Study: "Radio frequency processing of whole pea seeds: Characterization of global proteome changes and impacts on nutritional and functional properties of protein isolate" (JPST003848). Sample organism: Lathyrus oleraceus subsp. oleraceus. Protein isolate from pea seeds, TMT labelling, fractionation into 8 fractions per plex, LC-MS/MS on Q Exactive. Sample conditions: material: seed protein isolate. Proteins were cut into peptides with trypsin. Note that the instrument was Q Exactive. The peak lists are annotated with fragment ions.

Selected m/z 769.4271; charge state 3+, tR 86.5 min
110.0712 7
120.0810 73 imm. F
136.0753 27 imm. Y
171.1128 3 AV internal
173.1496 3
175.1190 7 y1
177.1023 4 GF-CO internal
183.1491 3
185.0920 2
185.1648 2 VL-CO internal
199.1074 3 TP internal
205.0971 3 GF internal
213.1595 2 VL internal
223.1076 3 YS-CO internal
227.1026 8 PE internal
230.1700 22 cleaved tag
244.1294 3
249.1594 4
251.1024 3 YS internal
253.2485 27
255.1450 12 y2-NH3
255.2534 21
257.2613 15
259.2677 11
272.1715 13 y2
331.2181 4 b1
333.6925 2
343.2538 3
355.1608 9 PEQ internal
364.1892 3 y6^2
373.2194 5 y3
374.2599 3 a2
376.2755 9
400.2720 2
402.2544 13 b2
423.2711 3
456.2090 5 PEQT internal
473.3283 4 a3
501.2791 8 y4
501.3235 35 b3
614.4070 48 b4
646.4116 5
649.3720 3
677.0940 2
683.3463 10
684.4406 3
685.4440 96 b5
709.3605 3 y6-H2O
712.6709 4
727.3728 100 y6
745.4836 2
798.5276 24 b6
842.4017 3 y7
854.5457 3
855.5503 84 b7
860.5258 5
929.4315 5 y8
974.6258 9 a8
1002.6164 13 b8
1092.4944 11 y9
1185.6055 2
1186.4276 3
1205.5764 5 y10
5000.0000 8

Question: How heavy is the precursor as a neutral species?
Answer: 2305.259 Da, obtained as 3 × (m/z − 1.00728).

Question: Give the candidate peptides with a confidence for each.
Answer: (+229.16)-TAVLALGFVLYSDPEQTPR
Confidence in the match: 99%